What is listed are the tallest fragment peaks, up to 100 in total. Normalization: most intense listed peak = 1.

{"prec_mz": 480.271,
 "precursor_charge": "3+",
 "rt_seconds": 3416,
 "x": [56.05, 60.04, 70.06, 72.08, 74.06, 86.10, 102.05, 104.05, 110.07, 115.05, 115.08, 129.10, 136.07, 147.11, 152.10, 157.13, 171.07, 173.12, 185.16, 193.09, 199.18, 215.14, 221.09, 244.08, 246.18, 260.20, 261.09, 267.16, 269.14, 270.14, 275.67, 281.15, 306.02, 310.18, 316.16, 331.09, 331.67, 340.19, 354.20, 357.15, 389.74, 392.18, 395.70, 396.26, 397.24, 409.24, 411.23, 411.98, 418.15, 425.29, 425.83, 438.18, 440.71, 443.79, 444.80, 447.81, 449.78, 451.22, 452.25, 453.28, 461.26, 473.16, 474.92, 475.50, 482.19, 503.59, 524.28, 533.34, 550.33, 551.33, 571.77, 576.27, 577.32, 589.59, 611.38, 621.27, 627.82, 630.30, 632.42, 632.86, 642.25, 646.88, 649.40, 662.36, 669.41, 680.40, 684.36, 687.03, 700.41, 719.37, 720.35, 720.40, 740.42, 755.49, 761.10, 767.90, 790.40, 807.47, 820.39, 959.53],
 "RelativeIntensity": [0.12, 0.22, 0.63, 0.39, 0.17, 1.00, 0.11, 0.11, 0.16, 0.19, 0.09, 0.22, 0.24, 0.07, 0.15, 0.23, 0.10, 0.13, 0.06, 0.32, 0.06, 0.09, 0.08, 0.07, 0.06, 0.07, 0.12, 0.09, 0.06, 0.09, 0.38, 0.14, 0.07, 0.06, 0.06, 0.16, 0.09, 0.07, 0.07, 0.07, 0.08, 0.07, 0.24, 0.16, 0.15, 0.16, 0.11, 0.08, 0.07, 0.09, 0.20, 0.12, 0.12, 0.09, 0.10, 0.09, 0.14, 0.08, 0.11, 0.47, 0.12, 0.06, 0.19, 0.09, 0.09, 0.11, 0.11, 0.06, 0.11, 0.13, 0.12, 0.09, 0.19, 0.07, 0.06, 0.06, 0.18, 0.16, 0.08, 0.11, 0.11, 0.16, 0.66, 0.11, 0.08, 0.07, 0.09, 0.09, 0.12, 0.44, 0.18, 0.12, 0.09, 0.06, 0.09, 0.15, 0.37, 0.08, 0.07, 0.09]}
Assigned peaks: 147.11 is y1 +K; 74.06 is y1^2+; 260.20 is y2 +I; 662.36 is y5 +DWT; 719.37 is y6 +G; 790.40 is y7 +A; 395.70 is y7^2+; 453.28 is b4; 550.33 is b5 +P; 275.67 is b5^2+; 649.40 is b6 +V; 267.16 is b5-NH3^2+; 425.29 is a4; 70.06 is imm P; 72.08 is imm V; 86.10 is imm L/I
Likeliest peptide: KPNLPVAGDWTIK
Est. probability: 0.95
PTMs: none
Matched intensity: 36%
Bonds covered: 7 of 12
Neutral mass: 1437.791 Da

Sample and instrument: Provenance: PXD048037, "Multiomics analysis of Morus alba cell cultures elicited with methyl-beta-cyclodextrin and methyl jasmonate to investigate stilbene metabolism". The biological source of the sample is Morus alba. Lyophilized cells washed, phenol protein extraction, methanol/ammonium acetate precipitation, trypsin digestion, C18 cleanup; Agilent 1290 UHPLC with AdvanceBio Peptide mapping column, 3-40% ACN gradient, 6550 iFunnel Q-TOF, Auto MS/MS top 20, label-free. Recorded for this sample: material: suspension culture cells; extract: total protein, phenol extraction, tryptic digest. Proteolysis: trypsin. Measured on 6550 iFunnel Q-TOF LC/MS (CID).